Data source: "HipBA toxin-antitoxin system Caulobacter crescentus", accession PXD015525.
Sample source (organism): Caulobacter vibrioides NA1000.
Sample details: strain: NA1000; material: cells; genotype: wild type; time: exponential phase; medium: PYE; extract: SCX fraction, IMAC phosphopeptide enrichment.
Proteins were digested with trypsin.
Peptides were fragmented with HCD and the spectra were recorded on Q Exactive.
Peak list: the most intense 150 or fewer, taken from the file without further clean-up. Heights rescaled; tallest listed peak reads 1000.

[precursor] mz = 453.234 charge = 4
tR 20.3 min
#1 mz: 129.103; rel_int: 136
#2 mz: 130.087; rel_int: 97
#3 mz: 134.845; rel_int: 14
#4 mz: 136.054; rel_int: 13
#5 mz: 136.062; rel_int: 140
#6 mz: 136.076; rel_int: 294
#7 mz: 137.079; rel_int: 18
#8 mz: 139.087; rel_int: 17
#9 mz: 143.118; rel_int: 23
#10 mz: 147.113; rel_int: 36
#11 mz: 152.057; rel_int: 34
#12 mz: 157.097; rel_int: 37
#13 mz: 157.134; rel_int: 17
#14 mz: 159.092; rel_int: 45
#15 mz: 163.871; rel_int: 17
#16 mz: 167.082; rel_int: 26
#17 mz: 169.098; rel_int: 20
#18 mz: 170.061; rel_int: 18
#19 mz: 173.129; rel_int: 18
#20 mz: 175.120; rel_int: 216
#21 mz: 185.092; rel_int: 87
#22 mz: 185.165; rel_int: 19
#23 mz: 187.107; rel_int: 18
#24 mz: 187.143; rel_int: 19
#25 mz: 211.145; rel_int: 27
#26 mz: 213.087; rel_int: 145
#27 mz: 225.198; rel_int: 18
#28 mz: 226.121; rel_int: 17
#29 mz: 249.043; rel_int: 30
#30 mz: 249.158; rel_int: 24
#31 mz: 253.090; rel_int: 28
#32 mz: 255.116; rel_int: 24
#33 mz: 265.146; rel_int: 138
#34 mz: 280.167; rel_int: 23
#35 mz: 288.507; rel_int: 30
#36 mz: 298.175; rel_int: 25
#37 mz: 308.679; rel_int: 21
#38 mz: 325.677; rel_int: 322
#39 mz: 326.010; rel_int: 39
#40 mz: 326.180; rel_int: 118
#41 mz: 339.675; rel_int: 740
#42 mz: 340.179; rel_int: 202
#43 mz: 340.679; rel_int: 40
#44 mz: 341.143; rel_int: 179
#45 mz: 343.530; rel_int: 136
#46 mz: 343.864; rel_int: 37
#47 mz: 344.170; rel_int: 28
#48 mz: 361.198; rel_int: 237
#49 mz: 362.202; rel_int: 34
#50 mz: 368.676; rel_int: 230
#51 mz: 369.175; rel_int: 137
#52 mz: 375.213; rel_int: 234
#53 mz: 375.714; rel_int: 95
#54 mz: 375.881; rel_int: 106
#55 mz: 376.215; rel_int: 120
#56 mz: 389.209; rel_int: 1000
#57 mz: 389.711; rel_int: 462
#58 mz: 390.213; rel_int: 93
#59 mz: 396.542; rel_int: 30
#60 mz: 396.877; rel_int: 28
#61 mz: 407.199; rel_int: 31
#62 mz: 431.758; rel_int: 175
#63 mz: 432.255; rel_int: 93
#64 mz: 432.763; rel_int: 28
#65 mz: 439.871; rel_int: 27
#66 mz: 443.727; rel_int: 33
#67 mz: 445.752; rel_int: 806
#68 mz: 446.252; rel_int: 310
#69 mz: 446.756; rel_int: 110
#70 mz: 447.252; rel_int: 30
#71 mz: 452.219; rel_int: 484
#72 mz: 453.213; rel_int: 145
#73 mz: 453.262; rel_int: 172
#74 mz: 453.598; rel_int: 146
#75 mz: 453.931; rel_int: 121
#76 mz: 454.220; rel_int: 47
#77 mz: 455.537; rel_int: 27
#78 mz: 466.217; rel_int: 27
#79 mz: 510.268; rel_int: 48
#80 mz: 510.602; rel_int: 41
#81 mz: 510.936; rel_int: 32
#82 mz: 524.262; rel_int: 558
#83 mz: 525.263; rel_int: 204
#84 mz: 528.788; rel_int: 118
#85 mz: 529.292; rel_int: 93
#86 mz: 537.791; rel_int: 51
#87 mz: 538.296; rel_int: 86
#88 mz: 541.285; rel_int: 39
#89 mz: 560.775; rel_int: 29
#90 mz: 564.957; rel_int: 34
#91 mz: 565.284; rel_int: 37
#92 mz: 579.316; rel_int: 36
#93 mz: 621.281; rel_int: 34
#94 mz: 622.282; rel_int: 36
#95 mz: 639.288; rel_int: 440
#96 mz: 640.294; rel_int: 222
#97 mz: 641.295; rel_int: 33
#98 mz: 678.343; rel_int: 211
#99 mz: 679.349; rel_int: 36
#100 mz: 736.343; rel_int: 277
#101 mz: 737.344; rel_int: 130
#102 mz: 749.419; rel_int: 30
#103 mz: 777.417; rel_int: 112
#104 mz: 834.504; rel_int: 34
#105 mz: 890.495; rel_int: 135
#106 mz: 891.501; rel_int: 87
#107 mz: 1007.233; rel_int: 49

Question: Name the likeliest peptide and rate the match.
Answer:
1) GRQQAHVIPSPDYWR (prob. 0.99)

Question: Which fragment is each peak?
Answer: {"175.120": "y1", "361.198": "y2", "524.262": "y3", "639.288": "y4", "736.343": "y5", "368.676": "y5²⁺", "541.285": "b5", "678.343": "b6", "339.675": "b6²⁺", "777.417": "b7", "389.209": "b7²⁺", "890.495": "b8", "445.752": "b8²⁺", "537.791": "b10²⁺", "344.170": "y2-NH3", "621.281": "y4-H2O", "528.788": "b10-H2O²⁺", "749.419": "a7", "157.097": "internal-PS-CO", "167.082": "internal-PS-H2O", "185.092": "internal-PS", "211.145": "internal-IP", "213.087": "internal-PD", "280.167": "internal-IPS-H2O", "298.175": "internal-IPS", "136.076": "immonium Y", "159.092": "immonium W", "137.079": "immonium Y+i", "340.179": "b6²⁺+i", "340.679": "b6²⁺+2i", "362.202": "y2+i", "369.175": "y5²⁺+i", "389.711": "b7²⁺+i", "390.213": "b7²⁺+2i", "446.252": "b8²⁺+i", "446.756": "b8²⁺+2i", "525.263": "y3+i", "529.292": "b10-H2O²⁺+i", "640.294": "y4+i", "641.295": "y4+2i", "679.349": "b6+i", "737.344": "y5+i", "891.501": "b8+i"}

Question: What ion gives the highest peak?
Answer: The peak at m/z 389.209 comes from b7²⁺, that is, the first 7 residues (GRQQAHV), charge 2+.

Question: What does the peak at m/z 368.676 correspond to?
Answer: The peak at m/z 368.676 is y5²⁺: the last 5 residues (PDYWR), charge 2+.

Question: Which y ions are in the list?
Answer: y1, y2, y3, y4 and y5.